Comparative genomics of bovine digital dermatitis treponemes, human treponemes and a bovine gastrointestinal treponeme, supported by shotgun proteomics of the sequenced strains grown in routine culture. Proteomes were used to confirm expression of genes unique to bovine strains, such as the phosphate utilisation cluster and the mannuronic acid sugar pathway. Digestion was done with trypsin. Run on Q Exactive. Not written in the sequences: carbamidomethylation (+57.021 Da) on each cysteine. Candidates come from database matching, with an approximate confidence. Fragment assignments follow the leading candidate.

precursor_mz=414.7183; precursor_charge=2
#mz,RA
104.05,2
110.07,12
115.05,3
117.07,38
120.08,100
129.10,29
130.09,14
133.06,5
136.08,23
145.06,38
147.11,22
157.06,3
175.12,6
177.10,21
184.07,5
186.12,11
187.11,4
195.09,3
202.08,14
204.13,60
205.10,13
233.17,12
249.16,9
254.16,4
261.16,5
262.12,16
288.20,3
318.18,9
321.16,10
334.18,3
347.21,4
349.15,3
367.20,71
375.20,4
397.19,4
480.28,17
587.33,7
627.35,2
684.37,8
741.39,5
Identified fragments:
m/z 115.05: GG internal
m/z 117.07: a2
m/z 120.08: immonium F
m/z 129.10: y1-H2O
m/z 130.09: y1-NH3
m/z 136.08: immonium Y
m/z 145.06: b2
m/z 147.11: y1
m/z 177.10: GF-CO internal
m/z 184.07: b3-H2O
m/z 186.12: y2-H2O
m/z 187.11: y2-NH3
m/z 202.08: b3
m/z 204.13: y2
m/z 205.10: GF internal
m/z 233.17: FI-CO internal
m/z 261.16: FI internal
m/z 262.12: GGF internal
m/z 318.18: GFI internal
m/z 321.16: a4
m/z 334.18: y6-NH3++
m/z 349.15: b4
m/z 367.20: y3
m/z 375.20: GGFI internal
m/z 480.28: y4
m/z 627.35: y5
m/z 684.37: y6
m/z 741.39: y7
Proposed sequence: SGGFIYGK [99%]
Modifications: none | Mass error: +5.2 ppm | Bonds covered: 7 of 7 | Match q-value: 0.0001 | Neutral mass: 827.422 Da